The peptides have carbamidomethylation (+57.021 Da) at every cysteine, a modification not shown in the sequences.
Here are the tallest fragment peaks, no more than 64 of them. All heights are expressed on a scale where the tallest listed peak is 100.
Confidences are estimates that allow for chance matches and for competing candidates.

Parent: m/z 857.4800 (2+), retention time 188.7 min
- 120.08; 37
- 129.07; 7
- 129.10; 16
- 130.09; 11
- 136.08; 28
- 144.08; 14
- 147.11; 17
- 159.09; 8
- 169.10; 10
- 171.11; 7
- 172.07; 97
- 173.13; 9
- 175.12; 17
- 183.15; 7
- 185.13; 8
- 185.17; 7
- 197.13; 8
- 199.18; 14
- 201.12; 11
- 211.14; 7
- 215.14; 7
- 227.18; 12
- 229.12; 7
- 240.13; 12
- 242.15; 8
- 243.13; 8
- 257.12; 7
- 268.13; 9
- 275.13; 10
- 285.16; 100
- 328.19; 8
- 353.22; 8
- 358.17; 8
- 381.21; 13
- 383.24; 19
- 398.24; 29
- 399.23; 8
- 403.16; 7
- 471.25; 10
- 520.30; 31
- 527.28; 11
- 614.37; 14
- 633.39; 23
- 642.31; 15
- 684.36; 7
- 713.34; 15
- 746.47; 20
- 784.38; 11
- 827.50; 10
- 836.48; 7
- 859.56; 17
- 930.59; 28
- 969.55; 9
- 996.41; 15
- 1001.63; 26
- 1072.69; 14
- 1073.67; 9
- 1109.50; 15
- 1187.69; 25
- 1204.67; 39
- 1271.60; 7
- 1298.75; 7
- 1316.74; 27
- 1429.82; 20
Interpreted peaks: 285.16 (b2), 172.07 (b1), 520.30 (y4), 398.24 (b3), 930.59 (y8), 1316.74 (y12), 1001.63 (y9), 1187.69 (y11), 633.39 (y5), 1429.82 (y13), 746.47 (y6), 383.24 (y3), 859.56 (y7), 147.11 (y1), 129.10 (y1-H2O), 713.34 (b6), 642.31 (b5), 199.18 (IL-CO internal), 144.08 (a1), 381.21 (b3-NH3), 227.18 (IL internal), 527.28 (b4), 784.38 (b7), 130.09 (y1-NH3), 471.25 (ILED internal), 275.13 (HH internal), 268.13 (b2-NH3), 243.13 (LE internal), 185.13 (AL internal), 215.14 (LE-CO internal)
Sequences that fit:
  (carb)-QILEDAAALIIHHVK, fairly confident, 90%
Modifications: carbamylation on the N-terminus | Chemical formula: C77H128N22O22 | Monoisotopic mass: 1712.9574 Da | Protein match: Paired amphipathic helix protein Sin3a (SIN3A, Q96ST3) | Position in protein: 785-799 | Protein's organism: Homo sapiens | Observed mass: 1712.945 Da

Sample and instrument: This sample is of Homo sapiens origin. The sample: run type: fraction series; strain: HEK293; material: cells; dose: 250 µg peptide; fraction: 04. Proteins were proteolysed with trypsin. Peptide fragmentation: HCD.